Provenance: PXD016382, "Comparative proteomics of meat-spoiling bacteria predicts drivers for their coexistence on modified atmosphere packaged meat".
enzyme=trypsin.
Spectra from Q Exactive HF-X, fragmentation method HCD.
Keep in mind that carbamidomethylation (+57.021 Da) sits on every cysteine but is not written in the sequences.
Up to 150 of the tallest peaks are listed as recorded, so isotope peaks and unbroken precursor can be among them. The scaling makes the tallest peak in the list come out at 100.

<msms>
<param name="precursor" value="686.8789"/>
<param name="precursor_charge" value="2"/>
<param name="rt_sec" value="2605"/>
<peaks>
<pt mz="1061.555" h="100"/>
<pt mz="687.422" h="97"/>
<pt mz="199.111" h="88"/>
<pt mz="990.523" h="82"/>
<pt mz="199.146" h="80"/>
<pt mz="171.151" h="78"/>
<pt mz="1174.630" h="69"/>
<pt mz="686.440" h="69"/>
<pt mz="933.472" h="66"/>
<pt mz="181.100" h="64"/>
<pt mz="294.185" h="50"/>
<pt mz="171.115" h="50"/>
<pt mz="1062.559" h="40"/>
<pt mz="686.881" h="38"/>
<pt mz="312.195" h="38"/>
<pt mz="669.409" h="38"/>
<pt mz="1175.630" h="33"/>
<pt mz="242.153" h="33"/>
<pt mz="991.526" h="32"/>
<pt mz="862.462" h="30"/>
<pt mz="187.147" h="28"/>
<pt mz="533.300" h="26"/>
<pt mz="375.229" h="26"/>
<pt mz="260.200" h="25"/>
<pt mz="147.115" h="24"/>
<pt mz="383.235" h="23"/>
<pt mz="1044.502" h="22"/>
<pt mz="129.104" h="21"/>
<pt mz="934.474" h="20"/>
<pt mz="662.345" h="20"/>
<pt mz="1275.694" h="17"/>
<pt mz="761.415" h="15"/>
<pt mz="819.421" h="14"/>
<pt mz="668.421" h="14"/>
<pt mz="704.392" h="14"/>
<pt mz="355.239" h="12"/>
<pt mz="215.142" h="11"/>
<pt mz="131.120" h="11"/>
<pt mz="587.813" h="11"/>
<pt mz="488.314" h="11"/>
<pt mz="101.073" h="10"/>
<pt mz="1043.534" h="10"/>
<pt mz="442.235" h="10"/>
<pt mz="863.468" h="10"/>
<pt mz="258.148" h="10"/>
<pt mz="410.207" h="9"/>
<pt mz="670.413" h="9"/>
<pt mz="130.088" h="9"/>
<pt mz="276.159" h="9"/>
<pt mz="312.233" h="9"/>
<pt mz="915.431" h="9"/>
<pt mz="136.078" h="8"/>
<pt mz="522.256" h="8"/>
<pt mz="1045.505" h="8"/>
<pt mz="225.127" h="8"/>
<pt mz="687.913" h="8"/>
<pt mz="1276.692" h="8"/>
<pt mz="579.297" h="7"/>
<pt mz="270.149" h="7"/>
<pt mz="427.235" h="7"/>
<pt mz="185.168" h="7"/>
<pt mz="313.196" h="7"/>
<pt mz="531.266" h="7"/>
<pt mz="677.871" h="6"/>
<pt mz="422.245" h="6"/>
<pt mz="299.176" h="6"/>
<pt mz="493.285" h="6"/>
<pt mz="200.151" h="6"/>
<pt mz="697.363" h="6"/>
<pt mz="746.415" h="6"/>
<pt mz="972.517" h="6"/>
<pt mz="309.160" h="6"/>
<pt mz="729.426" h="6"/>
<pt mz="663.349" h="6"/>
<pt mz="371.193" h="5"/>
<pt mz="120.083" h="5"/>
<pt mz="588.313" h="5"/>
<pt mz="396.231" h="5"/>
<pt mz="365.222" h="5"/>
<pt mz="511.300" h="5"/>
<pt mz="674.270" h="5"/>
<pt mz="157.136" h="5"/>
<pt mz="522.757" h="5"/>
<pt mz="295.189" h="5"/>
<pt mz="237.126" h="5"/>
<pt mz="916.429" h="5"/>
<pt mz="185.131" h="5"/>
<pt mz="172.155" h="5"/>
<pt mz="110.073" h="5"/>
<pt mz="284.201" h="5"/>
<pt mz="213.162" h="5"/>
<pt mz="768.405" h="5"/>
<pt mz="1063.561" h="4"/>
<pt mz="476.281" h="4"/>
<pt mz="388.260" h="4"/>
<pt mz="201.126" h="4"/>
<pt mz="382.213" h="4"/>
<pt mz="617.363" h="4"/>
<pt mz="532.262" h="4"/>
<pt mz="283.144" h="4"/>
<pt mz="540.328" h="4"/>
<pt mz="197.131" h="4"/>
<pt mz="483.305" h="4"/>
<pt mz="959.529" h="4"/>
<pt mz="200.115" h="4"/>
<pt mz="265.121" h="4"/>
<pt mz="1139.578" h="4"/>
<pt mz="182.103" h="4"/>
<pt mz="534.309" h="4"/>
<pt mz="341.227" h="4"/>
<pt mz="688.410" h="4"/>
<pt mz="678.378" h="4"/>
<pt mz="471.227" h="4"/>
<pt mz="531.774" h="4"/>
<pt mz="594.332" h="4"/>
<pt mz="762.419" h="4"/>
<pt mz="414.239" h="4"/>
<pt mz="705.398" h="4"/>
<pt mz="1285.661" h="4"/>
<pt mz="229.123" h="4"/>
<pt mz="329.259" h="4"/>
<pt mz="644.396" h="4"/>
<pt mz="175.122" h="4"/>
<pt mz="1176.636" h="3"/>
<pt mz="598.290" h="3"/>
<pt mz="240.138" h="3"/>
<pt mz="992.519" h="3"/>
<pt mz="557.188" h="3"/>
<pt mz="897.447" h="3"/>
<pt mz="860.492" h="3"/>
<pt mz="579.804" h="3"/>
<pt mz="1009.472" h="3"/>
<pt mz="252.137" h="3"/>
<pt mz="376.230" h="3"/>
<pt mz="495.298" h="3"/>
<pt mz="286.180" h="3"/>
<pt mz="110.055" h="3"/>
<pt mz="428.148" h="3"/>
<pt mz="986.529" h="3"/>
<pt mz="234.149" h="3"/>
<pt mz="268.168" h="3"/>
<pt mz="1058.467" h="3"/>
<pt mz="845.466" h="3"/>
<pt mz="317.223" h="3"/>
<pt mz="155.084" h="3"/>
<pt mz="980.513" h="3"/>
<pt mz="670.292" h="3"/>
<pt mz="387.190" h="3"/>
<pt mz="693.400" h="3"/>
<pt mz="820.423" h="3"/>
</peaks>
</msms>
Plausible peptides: {"VVLQNDSEIDLK": "confident"}
Chemical formula: C59H101N15O22; Monoisotopic mass: 1371.7246 Da; Mass error: +13.6 ppm; Share of listed intensity explained: 27%; Backbone bonds with an ion: 10 of 11; Source protein: PBP1A family penicillin-binding protein (RAK27_17680, A0AAW9JUG9); Location: 524-535; Observed mass: 1371.743 Da; Residues the ladder does not order: none
Marked peaks: imm. Q at 101.073 | y1-H2O at 129.104 | y1-NH3 at 130.088 | y1 at 147.115 | a2 at 171.151 | a2+i at 172.155 | b2 at 199.146 | b2+i at 200.151 | y2 at 260.200 | b3 at 312.233 | y3 at 375.229 | y3+i at 376.230 | internal LQND at 471.227 | y4 at 488.314 | y9-H2O²⁺ at 522.256 | y9-H2O²⁺+i at 522.757 | y9²⁺ at 531.266 | y10-NH3²⁺ at 579.297 | y10-NH3²⁺+i at 579.804 | y10²⁺ at 587.813 | y10²⁺+i at 588.313 | y5 at 617.363 | p-H2O²⁺ at 677.871 | p-H2O²⁺+i at 678.378 | p²⁺ at 686.881 | y6 at 704.392 | y6+i at 705.398 | y7 at 819.421 | y7+i at 820.423 | y8 at 933.472 | y8+i at 934.474 | b9-H2O at 980.513 | y9-NH3 at 1044.502 | y9-NH3+i at 1045.505